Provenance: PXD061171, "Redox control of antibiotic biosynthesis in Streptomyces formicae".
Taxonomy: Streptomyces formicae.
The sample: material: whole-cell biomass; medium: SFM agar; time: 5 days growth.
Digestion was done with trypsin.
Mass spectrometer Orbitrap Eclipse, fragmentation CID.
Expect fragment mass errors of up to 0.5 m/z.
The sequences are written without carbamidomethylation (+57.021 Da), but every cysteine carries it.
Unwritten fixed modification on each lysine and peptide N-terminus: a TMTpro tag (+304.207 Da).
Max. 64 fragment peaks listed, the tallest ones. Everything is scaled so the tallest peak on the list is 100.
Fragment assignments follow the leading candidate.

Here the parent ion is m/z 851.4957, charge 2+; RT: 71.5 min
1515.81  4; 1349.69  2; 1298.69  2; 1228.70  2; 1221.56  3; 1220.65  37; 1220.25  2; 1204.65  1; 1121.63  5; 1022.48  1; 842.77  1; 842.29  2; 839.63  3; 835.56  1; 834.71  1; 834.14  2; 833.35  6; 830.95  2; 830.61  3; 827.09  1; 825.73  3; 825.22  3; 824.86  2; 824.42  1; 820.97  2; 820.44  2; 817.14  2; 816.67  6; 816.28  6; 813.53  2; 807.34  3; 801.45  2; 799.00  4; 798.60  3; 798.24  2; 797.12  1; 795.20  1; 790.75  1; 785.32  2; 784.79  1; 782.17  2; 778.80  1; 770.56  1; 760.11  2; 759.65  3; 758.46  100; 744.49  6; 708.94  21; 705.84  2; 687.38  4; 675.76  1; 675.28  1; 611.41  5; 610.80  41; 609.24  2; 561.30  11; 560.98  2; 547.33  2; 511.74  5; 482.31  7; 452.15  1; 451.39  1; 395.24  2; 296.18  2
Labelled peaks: y5 at 482.31; b7++ at 511.74; b8++ at 561.30; b9++ at 610.80; b4 at 687.38; b11++ at 708.94; b12++ at 758.46; b8 at 1121.63; b9 at 1220.65; b9 M+1 at 1221.56; b12 at 1515.81
Proposed sequence: VGPEPTHVVPVVPA - 0.99
Calculated mass: 1700.9786 Da; Matched intensity: 67%; Cleavages seen: 6 of 13; Protein: Putative hydrolase (KY5_3400, A0A291QA30); Location: 100-113; Specificity: one end was not made by the enzyme; Residues the ladder does not order: V1-E4, P5-H7, P10-V11, P13-A14